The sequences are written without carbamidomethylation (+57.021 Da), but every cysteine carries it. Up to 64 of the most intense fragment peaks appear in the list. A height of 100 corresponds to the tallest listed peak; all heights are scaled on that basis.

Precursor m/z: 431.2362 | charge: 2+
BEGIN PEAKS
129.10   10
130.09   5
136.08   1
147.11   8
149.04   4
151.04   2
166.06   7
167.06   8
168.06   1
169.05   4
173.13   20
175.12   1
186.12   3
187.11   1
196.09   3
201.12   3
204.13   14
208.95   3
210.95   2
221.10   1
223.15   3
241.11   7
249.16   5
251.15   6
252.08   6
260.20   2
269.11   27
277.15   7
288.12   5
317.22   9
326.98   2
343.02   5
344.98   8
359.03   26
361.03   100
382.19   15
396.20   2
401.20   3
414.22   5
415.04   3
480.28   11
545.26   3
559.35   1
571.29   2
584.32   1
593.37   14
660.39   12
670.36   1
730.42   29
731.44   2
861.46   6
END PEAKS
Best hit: MHLYLGK (0.99)
Calculated mass: 860.4578 Da | Share of listed intensity explained: 39% | Backbone bonds with an ion: 6 of 6 | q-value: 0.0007 | Neutral mass: 860.458 Da | Residues the ladder does not order: none
Peak labels:
y(1)-18: 129.10
y(1)-17: 130.09
imm Y: 136.08
y(1): 147.11
y(2)-18: 186.12
y(2)-17: 187.11
y(2): 204.13
a(2): 241.11
b(2): 269.11
y(3): 317.22
b(3): 382.19
HLY internal: 414.22
y(4): 480.28
b(4): 545.26
y(5): 593.37
y(6): 730.42
prec: 861.46

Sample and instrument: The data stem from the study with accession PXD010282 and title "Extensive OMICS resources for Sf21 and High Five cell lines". Organisms in this study: Spodoptera frugiperda and Trichoplusia ni. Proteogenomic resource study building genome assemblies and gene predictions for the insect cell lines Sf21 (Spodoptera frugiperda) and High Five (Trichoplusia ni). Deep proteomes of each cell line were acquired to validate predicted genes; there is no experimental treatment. The proteins were cleaved with trypsin. Fragments with a clear isotope pattern were recalculated as singly charged ions.